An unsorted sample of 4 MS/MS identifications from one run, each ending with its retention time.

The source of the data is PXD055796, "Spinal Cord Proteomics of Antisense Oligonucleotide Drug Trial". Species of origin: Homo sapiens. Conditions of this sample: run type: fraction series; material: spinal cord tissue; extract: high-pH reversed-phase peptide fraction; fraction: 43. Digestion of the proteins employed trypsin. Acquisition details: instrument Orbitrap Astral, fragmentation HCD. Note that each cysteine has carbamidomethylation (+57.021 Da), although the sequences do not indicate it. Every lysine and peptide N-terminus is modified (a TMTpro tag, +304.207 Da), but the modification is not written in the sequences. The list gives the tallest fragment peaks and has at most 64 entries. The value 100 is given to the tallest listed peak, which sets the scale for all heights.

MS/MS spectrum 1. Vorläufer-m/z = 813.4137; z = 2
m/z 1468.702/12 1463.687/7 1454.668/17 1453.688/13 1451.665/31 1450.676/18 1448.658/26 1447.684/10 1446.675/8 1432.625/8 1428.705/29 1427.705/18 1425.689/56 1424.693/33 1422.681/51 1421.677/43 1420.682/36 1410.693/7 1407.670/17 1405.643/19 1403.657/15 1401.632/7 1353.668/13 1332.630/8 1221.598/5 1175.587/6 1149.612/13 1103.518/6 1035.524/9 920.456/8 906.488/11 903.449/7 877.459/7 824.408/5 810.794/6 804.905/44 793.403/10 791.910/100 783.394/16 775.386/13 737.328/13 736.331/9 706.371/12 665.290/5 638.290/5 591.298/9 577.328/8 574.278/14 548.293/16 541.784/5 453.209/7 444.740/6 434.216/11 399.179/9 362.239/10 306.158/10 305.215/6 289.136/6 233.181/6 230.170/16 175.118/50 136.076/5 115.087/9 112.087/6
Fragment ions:
* 175.12 = y1 +R
* 306.16 = y2 +M
* 434.22 = y3 +Q
* 591.30 = y4 +R(cit)
* 920.46 = y7 +SLE
* 362.24 = b1 +G
* 577.33 = b3 +TN
* 706.37 = b4 +E
* 793.40 = b5 +S
* 906.49 = b6 +L
* 1035.52 = b7 +E
* 289.14 = y2-NH3
* 574.28 = y4-NH3
* 903.45 = y7-NH3
* 775.39 = b5-H2O
* 1175.59 = b8-NH3
* 804.91 = precursor-NH3++
* 112.09 = imm(R-NH3)
* 305.22 = cleaved tag
Proposed peptide: GTNESLER(cit)QMR
Est. probability: 90%
Eluted at 2.0 min

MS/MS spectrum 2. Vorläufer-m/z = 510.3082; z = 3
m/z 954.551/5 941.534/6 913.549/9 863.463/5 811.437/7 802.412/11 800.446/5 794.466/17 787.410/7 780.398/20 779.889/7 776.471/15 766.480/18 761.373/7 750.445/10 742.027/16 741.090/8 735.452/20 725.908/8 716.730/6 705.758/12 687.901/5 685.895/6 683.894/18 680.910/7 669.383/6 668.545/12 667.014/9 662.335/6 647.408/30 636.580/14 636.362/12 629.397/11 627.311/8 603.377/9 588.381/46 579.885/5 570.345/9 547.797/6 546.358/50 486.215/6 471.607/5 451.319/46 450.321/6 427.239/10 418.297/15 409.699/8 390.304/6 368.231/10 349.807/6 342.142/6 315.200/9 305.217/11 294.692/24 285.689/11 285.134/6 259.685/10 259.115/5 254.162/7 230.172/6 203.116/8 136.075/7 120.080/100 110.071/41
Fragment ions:
* 451.32 = y1 +K
* 588.38 = y2 +H
* 294.69 = y2++
* 735.45 = y3 +F
* 368.23 = y3++
* 418.30 = b1 +L
* 546.36 = b2 +Q
* 647.41 = b3 +T
* 794.47 = b4 +F
* 941.53 = b5 +F
* 547.80 = y6-NH3++
* 629.40 = b3-H2O
* 776.47 = b4-H2O
* 390.30 = a1
* 766.48 = a4
* 913.55 = a5
* 285.13 = FH internal
* 110.07 = imm(H)
* 120.08 = imm(F)
Proposed peptide: LQTFFHK
Est. probability: 90%
Lower-ranked matches: IQTFFHK - 5%
Eluted at 7.7 min

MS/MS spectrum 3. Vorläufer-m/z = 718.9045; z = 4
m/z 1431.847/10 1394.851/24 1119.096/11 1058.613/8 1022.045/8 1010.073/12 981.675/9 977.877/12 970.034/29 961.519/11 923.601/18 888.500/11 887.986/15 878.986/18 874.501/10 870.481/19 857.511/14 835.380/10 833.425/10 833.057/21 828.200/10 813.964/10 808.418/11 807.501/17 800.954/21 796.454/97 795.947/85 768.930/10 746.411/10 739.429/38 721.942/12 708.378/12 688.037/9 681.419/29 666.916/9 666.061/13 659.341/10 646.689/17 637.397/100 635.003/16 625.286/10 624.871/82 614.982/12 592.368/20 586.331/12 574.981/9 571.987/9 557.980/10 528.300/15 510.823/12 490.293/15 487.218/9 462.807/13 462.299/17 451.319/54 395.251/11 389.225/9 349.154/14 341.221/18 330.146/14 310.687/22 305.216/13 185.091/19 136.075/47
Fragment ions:
* 451.32 = y1 +K
* 637.40 = y2 +W
* 807.50 = y4 +GI
* 923.60 = b2 +WK
* 462.30 = b2++
* 510.82 = b3++ +P
* 624.87 = b5++ +PM
* 681.42 = b6++ +I
* 795.95 = b8++ +DN
* 887.99 = b10++ +PS
* 310.69 = y2-NH3++
* 878.99 = b10-H2O++
* 185.09 = PS internal
* 136.08 = imm(Y)
* 305.22 = cleaved tag
* 796.45 = b8++ M+1
Proposed peptide: WKPPMIDNPSYQGIWK
Est. probability: 99%
Eluted at 11.9 min

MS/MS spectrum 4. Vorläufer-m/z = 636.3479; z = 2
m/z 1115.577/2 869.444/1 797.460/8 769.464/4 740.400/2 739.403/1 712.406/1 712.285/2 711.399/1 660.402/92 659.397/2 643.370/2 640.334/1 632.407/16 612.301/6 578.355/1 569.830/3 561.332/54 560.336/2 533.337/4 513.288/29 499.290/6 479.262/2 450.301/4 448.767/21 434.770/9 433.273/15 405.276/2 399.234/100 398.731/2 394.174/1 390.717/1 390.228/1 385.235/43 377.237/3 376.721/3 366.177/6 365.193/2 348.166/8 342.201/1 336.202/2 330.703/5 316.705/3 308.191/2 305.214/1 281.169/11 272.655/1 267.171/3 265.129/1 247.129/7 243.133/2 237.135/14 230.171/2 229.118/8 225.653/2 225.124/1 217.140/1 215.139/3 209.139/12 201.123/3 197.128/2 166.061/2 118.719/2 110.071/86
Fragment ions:
* 247.13 = y2 +LD
* 612.30 = y5 +HVE
* 433.27 = b1 +Q
* 561.33 = b2 +Q
* 660.40 = b3 +V
* 797.46 = b4 +H
* 399.23 = b4++
* 448.77 = b5++ +V
* 513.29 = b6++ +E
* 569.83 = b7++ +L
* 229.12 = y2-H2O
* 643.37 = b3-NH3
* 390.23 = b4-H2O++
* 390.72 = b4-NH3++
* 405.28 = a1
* 533.34 = a2
* 632.41 = a3
* 769.46 = a4
* 209.14 = VH-CO internal
* 215.14 = EL-CO internal
* 225.12 = EL-H2O internal
* 237.14 = VH internal
* 243.13 = EL internal
* 336.20 = VHV internal
* 342.20 = VEL internal
* 348.17 = HVE-H2O internal
* 365.19 = QVH internal
* 366.18 = HVE internal
* 479.26 = HVEL internal
* 110.07 = imm(H)
* 305.21 = cleaved tag
Proposed peptide: QQVHVELD
Est. probability: 99%
Eluted at 3.4 min